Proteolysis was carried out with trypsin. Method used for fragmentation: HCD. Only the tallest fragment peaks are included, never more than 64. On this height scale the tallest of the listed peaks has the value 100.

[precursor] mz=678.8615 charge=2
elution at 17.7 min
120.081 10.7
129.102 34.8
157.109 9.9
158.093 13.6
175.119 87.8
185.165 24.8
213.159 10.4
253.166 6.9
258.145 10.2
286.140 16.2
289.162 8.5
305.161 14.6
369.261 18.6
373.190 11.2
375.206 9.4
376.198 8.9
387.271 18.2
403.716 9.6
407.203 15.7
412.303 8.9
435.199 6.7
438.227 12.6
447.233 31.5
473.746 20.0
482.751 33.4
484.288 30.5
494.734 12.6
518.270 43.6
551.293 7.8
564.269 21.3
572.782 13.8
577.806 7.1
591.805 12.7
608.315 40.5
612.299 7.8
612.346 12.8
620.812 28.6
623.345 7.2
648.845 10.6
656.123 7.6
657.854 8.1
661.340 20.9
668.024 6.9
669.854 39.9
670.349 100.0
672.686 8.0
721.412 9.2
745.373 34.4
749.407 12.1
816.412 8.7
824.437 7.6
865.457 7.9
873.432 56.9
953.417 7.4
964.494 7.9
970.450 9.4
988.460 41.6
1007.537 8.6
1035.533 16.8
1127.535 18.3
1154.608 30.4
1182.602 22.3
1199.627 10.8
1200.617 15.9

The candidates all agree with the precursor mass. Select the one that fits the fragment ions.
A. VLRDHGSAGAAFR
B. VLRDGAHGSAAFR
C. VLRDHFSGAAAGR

Candidate B. Matched b and y fragment ions: 15 for A, 24 for B and 10 for C.

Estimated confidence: high, 99%
Fragment ions:
175.119  y1 +R
551.293  y5
608.315  y6 +G
745.373  y7 +H
373.190  y7²⁺
816.412  y8 +A
873.432  y9 +G
988.460  y10 +D
494.734  y10²⁺
572.782  y11²⁺ +R
213.159  b2 +VL
369.261  b3 +R
484.288  b4 +D
612.346  b6 +GA
749.407  b7 +H
375.206  b7²⁺
403.716  b8²⁺ +G
447.233  b9²⁺ +S
964.494  b10 +A
482.751  b10²⁺
1035.533  b11 +A
518.270  b11²⁺
1182.602  b12 +F
591.805  b12²⁺
157.109  y1-H2O
158.093  y1-NH3
305.161  y2-NH3
376.198  y3-NH3
970.450  y10-H2O
1127.535  y11-NH3
564.269  y11-NH3²⁺
620.812  y12-NH3²⁺
438.227  b9-H2O²⁺
473.746  b10-H2O²⁺
185.165  a2
721.412  a7
1007.537  a11
1154.608  a12
669.854  p-H2O²⁺
670.349  p-NH3²⁺
120.081  immonium F